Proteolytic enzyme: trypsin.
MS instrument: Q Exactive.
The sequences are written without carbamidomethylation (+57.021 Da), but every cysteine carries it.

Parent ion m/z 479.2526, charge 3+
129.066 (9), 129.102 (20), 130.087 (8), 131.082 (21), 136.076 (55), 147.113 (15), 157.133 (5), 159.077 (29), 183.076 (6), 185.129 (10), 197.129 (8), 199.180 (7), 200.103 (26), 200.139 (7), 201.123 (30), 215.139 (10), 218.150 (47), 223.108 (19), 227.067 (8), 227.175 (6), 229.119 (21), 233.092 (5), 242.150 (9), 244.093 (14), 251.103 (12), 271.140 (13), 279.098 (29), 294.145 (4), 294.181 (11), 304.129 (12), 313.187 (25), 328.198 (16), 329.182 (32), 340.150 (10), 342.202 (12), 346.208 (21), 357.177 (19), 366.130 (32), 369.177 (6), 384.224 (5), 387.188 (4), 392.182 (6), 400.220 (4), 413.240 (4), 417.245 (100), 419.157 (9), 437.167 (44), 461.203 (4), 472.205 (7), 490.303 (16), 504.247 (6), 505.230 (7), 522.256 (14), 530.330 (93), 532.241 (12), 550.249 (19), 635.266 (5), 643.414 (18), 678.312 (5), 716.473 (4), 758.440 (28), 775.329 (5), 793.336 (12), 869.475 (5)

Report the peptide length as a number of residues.
Peptide length = 13 residues.

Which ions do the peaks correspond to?
147.11 -> y1 +K, 218.15 -> y2 +A, 346.21 -> y3 +Q, 417.25 -> y4 +A, 530.33 -> y5 +L, 643.41 -> y6 +L, 758.44 -> y7 +D, 159.08 -> b2 +AS, 437.17 -> b4 +YD, 550.25 -> b5 +L, 678.31 -> b6 +Q, 793.34 -> b7 +D, 129.10 -> y1-H2O, 130.09 -> y1-NH3, 200.14 -> y2-H2O, 201.12 -> y2-NH3, 328.20 -> y3-H2O, 329.18 -> y3-NH3, 400.22 -> y4-NH3, 869.48 -> y8-NH3, 304.13 -> b3-H2O, 419.16 -> b4-H2O, 532.24 -> b5-H2O, 775.33 -> b7-H2O, 131.08 -> a2, 294.15 -> a3, 522.26 -> a5, 157.13 -> int. LA-CO, 185.13 -> int. LA, 199.18 -> int. LL-CO, 200.10 -> int. AQ, 223.11 -> int. SY-CO, 227.18 -> int. LL, 229.12 -> int. DL, 233.09 -> int. SY-H2O, 242.15 -> int. LQ, 244.09 -> int. QD, 251.10 -> int. SY, 271.14 -> int. AQA, 279.10 -> int. YD, 313.19 -> int. LAQ, 342.20 -> int. DLL, 357.18 -> int. DLQ, 366.13 -> int. SYD, 384.22 -> int. LAQA, 392.18 -> int. YDL, 413.24 -> int. DLLA, 472.21 -> int. DLQD, 136.08 -> imm(Y)

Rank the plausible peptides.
{"ASYDLQDLLAQAK": 0.99}

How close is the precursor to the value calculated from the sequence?
Theoretical m/z 479.2524; mass error +0.4 ppm.

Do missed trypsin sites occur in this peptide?
No missed sites.